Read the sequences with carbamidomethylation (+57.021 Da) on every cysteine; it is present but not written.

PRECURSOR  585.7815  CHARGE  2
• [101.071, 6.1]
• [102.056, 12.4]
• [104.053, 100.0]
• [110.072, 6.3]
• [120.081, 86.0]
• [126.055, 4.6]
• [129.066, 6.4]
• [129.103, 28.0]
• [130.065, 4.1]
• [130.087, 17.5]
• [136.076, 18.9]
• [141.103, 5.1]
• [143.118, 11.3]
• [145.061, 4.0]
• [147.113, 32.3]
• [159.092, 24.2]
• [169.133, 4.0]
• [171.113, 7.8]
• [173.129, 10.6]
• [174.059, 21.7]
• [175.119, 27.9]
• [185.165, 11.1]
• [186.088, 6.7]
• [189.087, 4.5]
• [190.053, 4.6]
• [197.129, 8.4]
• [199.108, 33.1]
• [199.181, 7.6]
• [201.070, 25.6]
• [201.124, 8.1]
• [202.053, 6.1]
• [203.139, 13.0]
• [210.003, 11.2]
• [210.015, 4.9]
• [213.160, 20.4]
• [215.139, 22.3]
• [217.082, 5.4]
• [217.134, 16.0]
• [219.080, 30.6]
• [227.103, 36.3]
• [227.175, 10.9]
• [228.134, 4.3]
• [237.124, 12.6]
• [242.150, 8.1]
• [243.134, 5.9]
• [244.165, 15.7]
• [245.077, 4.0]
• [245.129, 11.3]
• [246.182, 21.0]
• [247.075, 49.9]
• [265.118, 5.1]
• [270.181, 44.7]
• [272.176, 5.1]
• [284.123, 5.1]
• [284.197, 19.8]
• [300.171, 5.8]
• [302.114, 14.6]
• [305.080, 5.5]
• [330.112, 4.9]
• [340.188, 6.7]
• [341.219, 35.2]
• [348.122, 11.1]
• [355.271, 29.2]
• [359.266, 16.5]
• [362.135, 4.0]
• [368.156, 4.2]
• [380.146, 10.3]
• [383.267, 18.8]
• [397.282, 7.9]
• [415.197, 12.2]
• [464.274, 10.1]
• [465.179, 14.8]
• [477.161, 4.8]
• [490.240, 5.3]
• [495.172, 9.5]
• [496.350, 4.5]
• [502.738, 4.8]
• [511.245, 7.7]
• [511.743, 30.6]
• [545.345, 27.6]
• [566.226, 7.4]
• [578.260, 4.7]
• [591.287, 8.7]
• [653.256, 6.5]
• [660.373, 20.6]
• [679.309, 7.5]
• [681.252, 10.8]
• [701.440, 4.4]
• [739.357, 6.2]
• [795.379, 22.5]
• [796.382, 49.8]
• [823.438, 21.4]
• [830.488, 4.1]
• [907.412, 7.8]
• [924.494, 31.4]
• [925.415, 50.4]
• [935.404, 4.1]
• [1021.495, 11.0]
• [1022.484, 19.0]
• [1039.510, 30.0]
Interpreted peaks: 147.113 y1 +K, 246.182 y2 +V, 359.266 y3 +L, 545.345 y4 +W, 660.373 y5 +D, 823.438 y6 +Y, 1039.510 y8 +DT, 247.075 b2 +MD, 348.122 b3 +T, 129.103 y1-H2O, 130.087 y1-NH3, 1021.495 y8-H2O, 1022.484 y8-NH3, 511.743 y8-NH3^2, 330.112 b3-H2O, 219.080 a2, 362.135 int(DTY-H2O), 380.146 int(DTY), 415.197 int(DWL), 465.179 int(YDW), 495.172 int(DTYD), 566.226 int(TYDW), 578.260 int(YDWL), 104.053 imm M, 136.076 imm Y, 159.092 imm W
Putative peptide: MDTYDWLVK
ID confidence: 99%
Precursor mass error: +4.9 ppm
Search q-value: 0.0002
Residues whose order the peaks leave open: none

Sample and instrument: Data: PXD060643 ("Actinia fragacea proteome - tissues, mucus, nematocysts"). Derived from Actinia fragacea. Peptides were produced with trypsin as the protease. MS instrument: Q Exactive HF | fragmentation: HCD.